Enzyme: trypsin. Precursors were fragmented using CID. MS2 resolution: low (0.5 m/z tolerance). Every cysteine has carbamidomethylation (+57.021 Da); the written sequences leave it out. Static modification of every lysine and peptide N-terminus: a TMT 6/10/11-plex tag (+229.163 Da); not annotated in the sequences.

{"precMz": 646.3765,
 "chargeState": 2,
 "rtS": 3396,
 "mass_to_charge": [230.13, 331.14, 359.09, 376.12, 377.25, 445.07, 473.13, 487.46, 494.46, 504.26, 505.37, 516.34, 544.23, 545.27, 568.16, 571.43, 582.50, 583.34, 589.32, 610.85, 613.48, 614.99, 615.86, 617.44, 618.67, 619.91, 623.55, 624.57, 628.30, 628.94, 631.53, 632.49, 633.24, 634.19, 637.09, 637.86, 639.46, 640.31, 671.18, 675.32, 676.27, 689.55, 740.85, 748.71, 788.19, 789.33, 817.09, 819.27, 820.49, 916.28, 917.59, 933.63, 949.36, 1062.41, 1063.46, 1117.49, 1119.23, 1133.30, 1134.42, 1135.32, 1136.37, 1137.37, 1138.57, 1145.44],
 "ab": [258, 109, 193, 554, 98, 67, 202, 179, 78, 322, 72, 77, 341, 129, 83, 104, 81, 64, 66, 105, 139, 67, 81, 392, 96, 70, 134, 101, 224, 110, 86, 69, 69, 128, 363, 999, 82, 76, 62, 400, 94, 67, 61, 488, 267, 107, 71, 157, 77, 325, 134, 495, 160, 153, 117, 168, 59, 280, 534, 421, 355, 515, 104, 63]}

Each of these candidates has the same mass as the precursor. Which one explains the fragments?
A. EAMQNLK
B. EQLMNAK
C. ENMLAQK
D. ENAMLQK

D. Count the b and y ions that match: 5 for A, 5 for B, 8 for C and 12 for D.

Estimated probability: 0.99
Peak labels: 376.12 [y(1)]; 504.26 [y(2)]; 617.44 [y(3)]; 748.71 [y(4)]; 819.27 [y(5)]; 933.63 [y(6)]; 359.09 [b(1)]; 473.13 [b(2)]; 544.23 [b(3)]; 675.32 [b(4)]; 788.19 [b(5)]; 916.28 [b(6)]; 331.14 [a(1)]; 445.07 [a(2)]; 516.34 [a(3)]; 637.09 [parent-H2O²⁺]; 377.25 [y(1) iso1]; 505.37 [y(2) iso1]; 545.27 [b(3) iso1]; 676.27 [b(4) iso1]; 789.33 [b(5) iso1]